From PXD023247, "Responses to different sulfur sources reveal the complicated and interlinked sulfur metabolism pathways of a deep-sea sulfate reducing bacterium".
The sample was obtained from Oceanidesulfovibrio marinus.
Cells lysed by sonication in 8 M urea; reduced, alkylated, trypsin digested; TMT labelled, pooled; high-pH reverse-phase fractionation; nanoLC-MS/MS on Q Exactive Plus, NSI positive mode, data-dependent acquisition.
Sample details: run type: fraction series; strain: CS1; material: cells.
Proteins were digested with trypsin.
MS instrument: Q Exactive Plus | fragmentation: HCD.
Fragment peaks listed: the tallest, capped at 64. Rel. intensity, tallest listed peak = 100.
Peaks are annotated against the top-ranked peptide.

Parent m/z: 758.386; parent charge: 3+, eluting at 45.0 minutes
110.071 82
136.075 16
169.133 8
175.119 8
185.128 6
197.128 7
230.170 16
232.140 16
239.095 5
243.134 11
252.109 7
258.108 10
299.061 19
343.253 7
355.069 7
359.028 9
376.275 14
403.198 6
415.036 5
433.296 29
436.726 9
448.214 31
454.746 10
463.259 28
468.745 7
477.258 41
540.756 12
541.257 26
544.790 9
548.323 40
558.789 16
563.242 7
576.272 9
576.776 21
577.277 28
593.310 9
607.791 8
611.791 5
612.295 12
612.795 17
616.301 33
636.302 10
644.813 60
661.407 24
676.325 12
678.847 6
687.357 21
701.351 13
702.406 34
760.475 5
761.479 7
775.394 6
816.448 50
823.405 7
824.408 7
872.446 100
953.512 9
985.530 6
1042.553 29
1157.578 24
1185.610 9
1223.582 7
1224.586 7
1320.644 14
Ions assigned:
175.119  y1 +R
232.140  y2 +G
448.214  y4 +SE
563.242  y5 +D
676.325  y6 +I
775.394  y7 +V
872.446  y8 +P
436.726  y8 2+
985.530  y9 +L
1042.553  y10 +G
1157.578  y11 +N[Deamidated]
1320.644  y12 +Y
343.253  b1 +[TMT6plex]-L
702.406  b4 +MLD
816.448  b5 +N
953.512  b6 +H
477.258  b6 2+
558.789  b7 2+ +Y
616.301  b8 2+ +N[Deamidated]
644.813  b9 2+ +G
701.351  b10 2+ +L
468.745  b6-NH3 2+
607.791  b8-NH3 2+
636.302  b9-NH3 2+
169.133  int PV-CO
197.128  int PV
252.109  int NH
110.071  imm(H)
136.075  imm(Y)
230.170  tag ion
Candidate: [TMT6plex]-LMLDNHYN[Deamidated]GLPVIDSEGR, near certain
Matched intensity: 61%
Taxon: Oceanidesulfovibrio marinus